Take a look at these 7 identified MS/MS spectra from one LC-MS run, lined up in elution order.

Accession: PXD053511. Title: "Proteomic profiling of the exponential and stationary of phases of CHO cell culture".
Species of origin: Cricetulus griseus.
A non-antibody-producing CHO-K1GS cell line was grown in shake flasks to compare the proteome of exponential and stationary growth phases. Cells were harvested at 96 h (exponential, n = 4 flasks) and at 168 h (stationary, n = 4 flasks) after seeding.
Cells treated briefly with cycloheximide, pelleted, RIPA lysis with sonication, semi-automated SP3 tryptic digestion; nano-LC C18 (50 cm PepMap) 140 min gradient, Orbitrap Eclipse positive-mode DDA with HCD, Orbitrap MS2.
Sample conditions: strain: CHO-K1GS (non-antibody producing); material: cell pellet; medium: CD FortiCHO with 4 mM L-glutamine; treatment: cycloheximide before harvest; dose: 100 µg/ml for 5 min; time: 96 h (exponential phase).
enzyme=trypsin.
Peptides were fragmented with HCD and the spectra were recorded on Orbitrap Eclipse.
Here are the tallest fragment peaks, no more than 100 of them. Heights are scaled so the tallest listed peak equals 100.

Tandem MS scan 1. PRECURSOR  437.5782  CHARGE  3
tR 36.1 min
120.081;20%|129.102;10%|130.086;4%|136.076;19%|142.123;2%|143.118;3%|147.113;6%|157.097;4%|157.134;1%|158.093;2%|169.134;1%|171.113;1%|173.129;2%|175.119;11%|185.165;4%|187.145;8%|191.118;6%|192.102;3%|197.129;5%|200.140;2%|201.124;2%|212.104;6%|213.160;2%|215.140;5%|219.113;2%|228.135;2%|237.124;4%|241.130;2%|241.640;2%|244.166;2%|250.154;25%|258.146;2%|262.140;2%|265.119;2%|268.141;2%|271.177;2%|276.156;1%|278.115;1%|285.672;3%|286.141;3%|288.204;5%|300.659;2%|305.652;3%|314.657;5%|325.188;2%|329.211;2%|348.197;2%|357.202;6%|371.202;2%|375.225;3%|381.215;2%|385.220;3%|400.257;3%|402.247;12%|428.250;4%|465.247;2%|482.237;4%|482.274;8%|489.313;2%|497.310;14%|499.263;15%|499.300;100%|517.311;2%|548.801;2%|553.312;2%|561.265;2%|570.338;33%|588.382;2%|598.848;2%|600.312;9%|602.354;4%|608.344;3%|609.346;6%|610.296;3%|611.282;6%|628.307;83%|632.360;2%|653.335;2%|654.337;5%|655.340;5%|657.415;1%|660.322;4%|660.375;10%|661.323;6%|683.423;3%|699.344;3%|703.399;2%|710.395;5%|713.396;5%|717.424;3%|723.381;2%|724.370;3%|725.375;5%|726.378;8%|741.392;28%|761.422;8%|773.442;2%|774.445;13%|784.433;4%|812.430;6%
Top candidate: QRVDEIAPNIR (high, 99%)
Interpreted peaks: 158.09 (y(1)-NH3), 175.12 (y(1)), 200.14 (int(NI-CO)), 212.10 (int(PN)), 228.14 (int(NI)), 241.13 (b(4)-H2O^2+), 241.64 (y(4)-NH3^2+), 250.15 (y(4)^2+), 268.14 (b(2)-NH3), 271.18 (y(2)-NH3), 285.67 (y(5)^2+), 288.20 (y(2)), 305.65 (b(5)-H2O^2+), 314.66 (b(5)^2+), 325.19 (int(PNI)), 371.20 (b(6)^2+), 385.22 (y(3)-NH3), 402.25 (y(3)), 482.24 (b(4)-NH3), 482.27 (y(4)-NH3), 499.26 (b(4)), 499.30 (y(4)), 553.31 (y(5)-NH3), 570.34 (y(5)), 600.31 (a(5)), 610.30 (b(5)-H2O), 611.28 (b(5)-NH3), 628.31 (b(5)), 683.42 (y(6)), 713.40 (a(6)), 723.38 (b(6)-H2O), 724.37 (b(6)-NH3), 741.39 (b(6)), 784.43 (a(7)), 812.43 (b(7))

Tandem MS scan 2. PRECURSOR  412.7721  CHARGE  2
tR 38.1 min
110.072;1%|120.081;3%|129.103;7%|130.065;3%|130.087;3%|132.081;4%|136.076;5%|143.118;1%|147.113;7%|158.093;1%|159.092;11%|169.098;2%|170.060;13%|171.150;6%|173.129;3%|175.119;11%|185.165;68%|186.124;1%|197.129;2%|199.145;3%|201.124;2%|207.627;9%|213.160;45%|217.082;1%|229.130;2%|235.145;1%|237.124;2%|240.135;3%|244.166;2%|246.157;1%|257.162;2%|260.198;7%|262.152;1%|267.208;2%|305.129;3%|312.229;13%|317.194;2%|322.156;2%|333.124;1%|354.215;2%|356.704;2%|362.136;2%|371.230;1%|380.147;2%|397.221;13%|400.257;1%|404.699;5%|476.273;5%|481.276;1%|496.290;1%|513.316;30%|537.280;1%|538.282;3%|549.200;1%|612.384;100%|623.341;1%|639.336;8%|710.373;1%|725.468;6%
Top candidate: VIVVPAAR (high, 99%)
Interpreted peaks: 158.09 (y(1)-NH3), 169.10 (int(PA)), 171.15 (int(VV-CO)), 175.12 (y(1)), 185.17 (a(2)), 197.13 (int(VP)), 199.15 (int(VV)), 207.63 (y(4)^2+), 213.16 (b(2)), 229.13 (y(2)-NH3), 240.14 (int(PAA)), 246.16 (y(2)), 257.16 (y(5)^2+), 312.23 (b(3)), 317.19 (y(3)), 397.22 (y(4)-NH3), 496.29 (y(5)-NH3), 513.32 (y(5)), 612.38 (y(6)), 725.47 (y(7))

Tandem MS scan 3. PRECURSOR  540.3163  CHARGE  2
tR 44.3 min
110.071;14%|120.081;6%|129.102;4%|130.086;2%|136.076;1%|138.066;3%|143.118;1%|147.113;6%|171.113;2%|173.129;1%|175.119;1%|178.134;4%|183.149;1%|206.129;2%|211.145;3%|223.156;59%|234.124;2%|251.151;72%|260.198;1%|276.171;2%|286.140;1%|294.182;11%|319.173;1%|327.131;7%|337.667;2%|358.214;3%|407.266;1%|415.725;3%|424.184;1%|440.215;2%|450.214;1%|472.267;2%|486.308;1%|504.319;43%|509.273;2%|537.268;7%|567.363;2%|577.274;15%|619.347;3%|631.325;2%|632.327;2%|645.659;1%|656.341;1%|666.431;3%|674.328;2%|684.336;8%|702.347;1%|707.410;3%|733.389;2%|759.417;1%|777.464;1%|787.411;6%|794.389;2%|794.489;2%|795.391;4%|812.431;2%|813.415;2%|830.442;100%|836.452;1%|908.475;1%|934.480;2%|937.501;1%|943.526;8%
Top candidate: DGLQVAHVLK (fairly high, 90%)
Interpreted peaks: 110.07 (imm(H)), 129.10 (y(1)-H2O), 130.09 (y(1)-NH3), 147.11 (y(1)), 260.20 (y(2)), 286.14 (b(3)), 567.36 (y(5)), 666.43 (y(6)), 777.46 (y(7)-NH3), 794.49 (y(7))
Probably co-isolated: HLPNDPLFK [z=2] - 251.15 (b(2)), 294.18 (y(2)), 407.27 (y(3)), 504.32 (y(4)), 577.27 (b(5)), 619.35 (y(5)), 674.33 (b(6)), 733.39 (y(6)), 787.41 (b(7)), 830.44 (y(7)), 934.48 (b(8)), 943.53 (y(8))

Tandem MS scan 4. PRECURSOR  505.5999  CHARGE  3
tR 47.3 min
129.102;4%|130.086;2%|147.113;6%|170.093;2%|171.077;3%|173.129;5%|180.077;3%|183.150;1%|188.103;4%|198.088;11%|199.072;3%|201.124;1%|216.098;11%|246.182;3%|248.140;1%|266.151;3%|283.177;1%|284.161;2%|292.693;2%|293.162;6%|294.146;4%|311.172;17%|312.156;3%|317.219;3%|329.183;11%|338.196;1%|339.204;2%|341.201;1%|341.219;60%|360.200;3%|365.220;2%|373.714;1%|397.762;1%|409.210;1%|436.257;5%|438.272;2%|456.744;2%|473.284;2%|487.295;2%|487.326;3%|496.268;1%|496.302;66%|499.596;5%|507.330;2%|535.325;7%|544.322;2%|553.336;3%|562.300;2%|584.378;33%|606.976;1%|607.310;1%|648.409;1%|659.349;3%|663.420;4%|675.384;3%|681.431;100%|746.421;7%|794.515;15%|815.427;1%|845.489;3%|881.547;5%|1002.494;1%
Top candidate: QEVEKELDALQGR (fairly high, 90%)
Interpreted peaks: 329.18 (a(3)), 360.20 (y(3)), 473.28 (y(4)), 499.60 (parent-H2O^3+), 544.32 (y(5)), 659.35 (y(6))
Probably co-isolated: QSLPPGLAVK [z=2] - 147.11 (y(1)), 216.10 (b(2)), 246.18 (y(2)), 317.22 (y(3)), 487.33 (y(5)), 584.38 (y(6)), 681.43 (y(7)), 794.52 (y(8)), 881.55 (y(9))

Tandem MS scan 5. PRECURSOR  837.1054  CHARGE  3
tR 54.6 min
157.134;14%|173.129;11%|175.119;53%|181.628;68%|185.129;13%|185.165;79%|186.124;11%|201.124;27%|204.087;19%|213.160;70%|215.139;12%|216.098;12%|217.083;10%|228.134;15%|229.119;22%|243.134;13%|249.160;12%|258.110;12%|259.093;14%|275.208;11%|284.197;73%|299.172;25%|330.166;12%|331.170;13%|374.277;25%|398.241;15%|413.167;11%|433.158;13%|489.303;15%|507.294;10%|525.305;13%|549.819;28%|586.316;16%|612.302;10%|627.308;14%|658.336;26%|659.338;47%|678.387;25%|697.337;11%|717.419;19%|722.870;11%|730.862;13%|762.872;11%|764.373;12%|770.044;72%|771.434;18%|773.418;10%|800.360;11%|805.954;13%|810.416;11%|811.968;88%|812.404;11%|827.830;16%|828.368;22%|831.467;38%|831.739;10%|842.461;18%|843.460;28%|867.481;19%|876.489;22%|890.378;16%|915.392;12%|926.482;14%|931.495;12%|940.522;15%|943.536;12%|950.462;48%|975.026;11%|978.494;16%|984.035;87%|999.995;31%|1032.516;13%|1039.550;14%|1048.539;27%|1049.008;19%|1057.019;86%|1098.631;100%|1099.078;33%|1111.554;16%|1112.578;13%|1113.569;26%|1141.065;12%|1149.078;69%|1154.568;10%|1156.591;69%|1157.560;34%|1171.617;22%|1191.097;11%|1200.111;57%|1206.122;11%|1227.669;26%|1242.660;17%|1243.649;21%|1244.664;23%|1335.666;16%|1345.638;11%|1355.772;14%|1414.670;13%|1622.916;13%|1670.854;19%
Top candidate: VIAINVNDPEAEKFHDIDDVKK (high, 99%)
Interpreted peaks: 185.17 (a(2)), 213.16 (b(2)), 275.21 (y(2)), 284.20 (b(3)), 299.17 (int(AIN)), 374.28 (y(3)), 398.24 (int(AINV)), 413.17 (int(DPEA)), 489.30 (y(4)), 586.32 (y(5)-H2O), 717.42 (y(6)), 722.87 (y(12)^2+), 950.46 (y(16)^2+), 1000.00 (y(17)^2+), 1048.54 (b(10)-NH3), 1057.02 (y(18)^2+), 1113.57 (y(19)^2+), 1149.08 (y(20)^2+), 1244.66 (y(10)), 1670.85 (y(14))
Probably co-isolated: ISDTESQEPAVKEPGINTTLQVR [z=3] - 175.12 (y(1)), 201.12 (b(2)), 831.47 (y(7)), 890.38 (b(8)), 1098.63 (y(10)), 1227.67 (y(11)), 1355.77 (y(12)), 1414.67 (b(13)), 1622.92 (y(15))

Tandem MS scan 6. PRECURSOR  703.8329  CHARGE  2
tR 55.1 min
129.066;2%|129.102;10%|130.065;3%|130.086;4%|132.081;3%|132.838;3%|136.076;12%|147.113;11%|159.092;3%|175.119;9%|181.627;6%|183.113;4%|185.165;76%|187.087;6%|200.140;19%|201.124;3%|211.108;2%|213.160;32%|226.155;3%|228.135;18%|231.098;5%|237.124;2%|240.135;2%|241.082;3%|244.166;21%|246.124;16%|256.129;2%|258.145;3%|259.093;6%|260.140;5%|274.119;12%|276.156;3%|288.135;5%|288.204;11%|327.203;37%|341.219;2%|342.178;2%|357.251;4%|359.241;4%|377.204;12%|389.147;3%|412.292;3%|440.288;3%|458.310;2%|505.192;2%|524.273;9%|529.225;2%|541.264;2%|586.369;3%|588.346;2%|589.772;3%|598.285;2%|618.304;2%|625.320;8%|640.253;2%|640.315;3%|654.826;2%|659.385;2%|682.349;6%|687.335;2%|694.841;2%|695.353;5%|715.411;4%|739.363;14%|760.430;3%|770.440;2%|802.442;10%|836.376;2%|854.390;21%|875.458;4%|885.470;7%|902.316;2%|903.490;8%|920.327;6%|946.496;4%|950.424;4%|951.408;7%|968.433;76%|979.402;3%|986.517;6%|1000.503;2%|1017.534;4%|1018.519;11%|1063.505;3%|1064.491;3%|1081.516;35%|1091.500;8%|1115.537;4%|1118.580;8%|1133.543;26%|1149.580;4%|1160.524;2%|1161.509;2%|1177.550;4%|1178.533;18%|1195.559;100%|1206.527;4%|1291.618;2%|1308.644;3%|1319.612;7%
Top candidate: SWDDTSEQVALR (high, 99%)
Interpreted peaks: 159.09 (imm(W)), 175.12 (y(1)), 246.12 (a(2)), 274.12 (b(2)), 288.20 (y(2)), 359.24 (y(3)), 389.15 (b(3)), 458.31 (y(4)), 586.37 (y(5)), 715.41 (y(6)), 802.44 (y(7)), 903.49 (y(8)), 1000.50 (y(9)-H2O), 1018.52 (y(9)), 1115.54 (y(10)-H2O), 1133.54 (y(10))
Probably co-isolated: VINLNDNTFTEK [z=2] - 147.11 (y(1)), 213.16 (b(2)), 276.16 (y(2)), 327.20 (b(3)), 377.20 (y(3)), 440.29 (b(4)), 524.27 (y(4)), 625.32 (y(5)), 739.36 (y(6)), 854.39 (y(7)), 968.43 (y(8)), 1081.52 (y(9)), 1195.56 (y(10)), 1308.64 (y(11))

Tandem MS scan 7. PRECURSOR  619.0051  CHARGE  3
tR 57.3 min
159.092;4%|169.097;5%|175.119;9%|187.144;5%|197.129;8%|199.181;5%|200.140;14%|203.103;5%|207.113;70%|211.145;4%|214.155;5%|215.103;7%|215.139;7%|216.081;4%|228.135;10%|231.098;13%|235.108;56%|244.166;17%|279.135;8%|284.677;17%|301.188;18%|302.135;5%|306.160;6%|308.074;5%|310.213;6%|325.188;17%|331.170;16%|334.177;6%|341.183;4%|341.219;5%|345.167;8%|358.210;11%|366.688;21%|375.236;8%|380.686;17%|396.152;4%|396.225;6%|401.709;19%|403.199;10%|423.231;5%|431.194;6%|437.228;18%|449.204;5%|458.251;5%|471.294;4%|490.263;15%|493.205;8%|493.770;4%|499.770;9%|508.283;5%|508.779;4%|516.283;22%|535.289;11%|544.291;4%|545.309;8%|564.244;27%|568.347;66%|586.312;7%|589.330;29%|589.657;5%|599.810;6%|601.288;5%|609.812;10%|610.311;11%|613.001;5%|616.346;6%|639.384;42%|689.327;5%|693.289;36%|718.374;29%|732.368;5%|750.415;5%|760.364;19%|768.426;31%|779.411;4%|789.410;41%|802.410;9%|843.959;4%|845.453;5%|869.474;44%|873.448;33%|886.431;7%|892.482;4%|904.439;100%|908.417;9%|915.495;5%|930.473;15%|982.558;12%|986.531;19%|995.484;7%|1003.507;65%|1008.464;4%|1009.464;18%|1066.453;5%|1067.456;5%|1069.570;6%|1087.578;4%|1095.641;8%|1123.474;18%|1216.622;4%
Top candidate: SALQQMPLLALC(+57.02)PAVSR (fairly high, 90%)
Interpreted peaks: 175.12 (y(1)), 244.17 (a(3)), 345.17 (y(6)^2+), 401.71 (y(7)^2+), 437.23 (y(8)^2+), 493.77 (y(9)^2+), 689.33 (y(6)), 802.41 (y(7)), 873.45 (y(8)), 986.53 (y(9))